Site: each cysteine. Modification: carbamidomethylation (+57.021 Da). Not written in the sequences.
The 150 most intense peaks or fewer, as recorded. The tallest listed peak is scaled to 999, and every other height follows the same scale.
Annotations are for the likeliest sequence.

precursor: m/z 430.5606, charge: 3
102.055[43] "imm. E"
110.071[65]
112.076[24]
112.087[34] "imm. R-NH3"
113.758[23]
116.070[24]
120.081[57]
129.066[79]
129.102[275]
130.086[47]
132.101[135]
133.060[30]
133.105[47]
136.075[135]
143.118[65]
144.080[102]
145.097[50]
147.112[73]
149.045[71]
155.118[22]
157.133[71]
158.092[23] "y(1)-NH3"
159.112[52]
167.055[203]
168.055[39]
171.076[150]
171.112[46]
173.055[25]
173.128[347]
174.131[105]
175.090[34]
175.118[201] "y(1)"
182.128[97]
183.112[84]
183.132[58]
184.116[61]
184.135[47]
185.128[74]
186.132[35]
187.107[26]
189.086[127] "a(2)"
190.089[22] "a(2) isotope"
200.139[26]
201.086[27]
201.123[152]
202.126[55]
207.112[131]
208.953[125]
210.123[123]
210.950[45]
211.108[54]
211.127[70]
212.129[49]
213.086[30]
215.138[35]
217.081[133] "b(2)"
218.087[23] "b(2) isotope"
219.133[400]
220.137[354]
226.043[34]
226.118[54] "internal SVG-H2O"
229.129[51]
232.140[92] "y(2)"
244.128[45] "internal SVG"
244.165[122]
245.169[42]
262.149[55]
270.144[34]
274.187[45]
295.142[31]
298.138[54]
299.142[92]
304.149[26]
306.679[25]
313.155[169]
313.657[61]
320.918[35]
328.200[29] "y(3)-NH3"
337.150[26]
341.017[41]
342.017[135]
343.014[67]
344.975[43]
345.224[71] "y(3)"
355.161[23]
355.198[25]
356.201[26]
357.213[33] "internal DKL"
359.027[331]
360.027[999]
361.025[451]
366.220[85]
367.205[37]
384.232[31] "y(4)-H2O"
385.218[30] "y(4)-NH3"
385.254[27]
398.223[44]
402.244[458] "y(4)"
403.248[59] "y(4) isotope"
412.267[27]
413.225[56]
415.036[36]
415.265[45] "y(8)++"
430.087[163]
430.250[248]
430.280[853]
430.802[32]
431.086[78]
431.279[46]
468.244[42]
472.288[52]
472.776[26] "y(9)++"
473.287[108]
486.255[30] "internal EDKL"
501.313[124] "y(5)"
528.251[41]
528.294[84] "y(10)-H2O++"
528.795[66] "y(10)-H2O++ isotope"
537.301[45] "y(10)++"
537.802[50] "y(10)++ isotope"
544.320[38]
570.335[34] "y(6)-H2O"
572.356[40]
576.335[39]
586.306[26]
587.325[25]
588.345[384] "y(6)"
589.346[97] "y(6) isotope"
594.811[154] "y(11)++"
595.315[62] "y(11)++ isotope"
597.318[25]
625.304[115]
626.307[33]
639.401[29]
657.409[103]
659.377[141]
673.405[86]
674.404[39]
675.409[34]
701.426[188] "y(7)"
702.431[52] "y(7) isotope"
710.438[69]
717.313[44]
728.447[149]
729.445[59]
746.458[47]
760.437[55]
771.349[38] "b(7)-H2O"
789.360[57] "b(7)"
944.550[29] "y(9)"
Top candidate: TDEDKLSVGLGR (99%)
Calculated mass: 1288.6623 Da | Mass error: -1.8 ppm | Matched intensity: 22% | Residues the ladder does not order: none

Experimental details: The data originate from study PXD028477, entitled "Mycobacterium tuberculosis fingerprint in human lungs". Organisms in this study: Homo sapiens and Mycobacterium tuberculosis H37Rv. Recorded for this sample: material: exhaled breath condensate; extract: total protein, trypsin digest. Digestion enzyme: trypsin. Spectrometer: Q Exactive HF-X.